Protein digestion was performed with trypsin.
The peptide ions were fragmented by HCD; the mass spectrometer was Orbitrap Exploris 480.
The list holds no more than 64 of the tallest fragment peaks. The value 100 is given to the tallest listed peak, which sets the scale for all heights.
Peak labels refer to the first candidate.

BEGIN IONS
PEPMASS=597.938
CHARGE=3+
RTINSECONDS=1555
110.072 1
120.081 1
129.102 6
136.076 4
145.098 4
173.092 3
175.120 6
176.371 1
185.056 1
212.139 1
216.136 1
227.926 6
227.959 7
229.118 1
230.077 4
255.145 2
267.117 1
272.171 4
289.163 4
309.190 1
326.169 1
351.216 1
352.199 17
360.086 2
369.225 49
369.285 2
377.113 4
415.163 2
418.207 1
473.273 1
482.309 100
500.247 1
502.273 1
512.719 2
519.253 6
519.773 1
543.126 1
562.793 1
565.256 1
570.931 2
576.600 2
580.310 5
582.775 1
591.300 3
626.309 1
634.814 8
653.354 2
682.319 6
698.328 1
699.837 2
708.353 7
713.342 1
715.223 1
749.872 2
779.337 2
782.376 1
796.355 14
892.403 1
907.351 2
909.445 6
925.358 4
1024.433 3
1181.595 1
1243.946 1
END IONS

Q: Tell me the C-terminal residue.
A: R (arginine).

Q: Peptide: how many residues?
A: 15 amino acid residues.

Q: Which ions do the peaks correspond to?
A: y(1) +R (175.120), y(2) +N (289.163), y(3) +E (418.207), y(4) +T (519.253), y(5) +Y (682.319), y(6) +N (796.355), y(7) +I (909.445), y(9)²⁺ +SK (562.793), y(10) +G (1181.595), y(10)²⁺ (591.300), y(11)²⁺ +S (634.814), y(12)²⁺ +F (708.353), b(2) +DN (230.077), b(3) +M[Oxidation] (377.113), y(6)-NH3 (779.337), y(11)-NH3²⁺ (626.309), y(12)-NH3²⁺ (699.837), b(3)-NH3 (360.086), imm(F) (120.081), imm(Y) (136.076)

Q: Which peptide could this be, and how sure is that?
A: DNM[Oxidation]FSGSKINYTENR [99%]

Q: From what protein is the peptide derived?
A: Glucose-6-phosphate isomerase (Gpi, P06745, Mus musculus), residues 82 to 96; the same sequence is also encoded elsewhere (other genes: 1).

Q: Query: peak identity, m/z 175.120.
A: Assignment for m/z 175.120: y(1), i.e. the last residue (R), charge 1+.

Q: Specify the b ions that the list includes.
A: b2 and b3.